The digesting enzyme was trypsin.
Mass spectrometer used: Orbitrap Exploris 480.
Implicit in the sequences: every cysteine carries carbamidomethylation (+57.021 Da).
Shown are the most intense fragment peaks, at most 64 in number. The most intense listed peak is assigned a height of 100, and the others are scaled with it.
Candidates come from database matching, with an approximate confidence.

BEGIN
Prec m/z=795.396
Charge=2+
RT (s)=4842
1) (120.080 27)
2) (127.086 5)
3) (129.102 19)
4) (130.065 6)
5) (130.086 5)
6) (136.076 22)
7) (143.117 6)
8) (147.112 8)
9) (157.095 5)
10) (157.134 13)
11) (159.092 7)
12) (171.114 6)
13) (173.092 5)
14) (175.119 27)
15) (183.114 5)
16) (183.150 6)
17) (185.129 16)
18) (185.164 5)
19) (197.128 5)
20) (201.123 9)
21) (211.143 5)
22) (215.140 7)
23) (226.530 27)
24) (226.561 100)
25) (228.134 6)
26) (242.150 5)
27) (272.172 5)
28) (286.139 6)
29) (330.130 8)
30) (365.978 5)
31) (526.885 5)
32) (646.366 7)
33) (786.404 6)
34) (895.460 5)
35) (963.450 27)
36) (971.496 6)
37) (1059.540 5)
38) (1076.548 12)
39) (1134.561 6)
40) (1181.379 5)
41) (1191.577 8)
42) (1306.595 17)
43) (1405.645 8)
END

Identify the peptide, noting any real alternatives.
LAVDDISDDWIATR (very strong)

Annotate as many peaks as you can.
a2 157.134
immonium W 159.092
y1 175.119
b2 185.129
AVD internal 286.139
VDD internal 330.130
y5 646.366
precursor-H2O²⁺ 786.404
y8 963.450
y9 1076.548
y10 1191.577
y11 1306.595
y12 1405.645

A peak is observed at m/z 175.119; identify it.
At m/z 175.119: y1, corresponding to the last residue (R), charge 1+.

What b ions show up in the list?
b2.

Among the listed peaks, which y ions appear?
y1, y5, y8, y9, y10, y11 and y12.

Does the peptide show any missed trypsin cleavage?
No site was missed.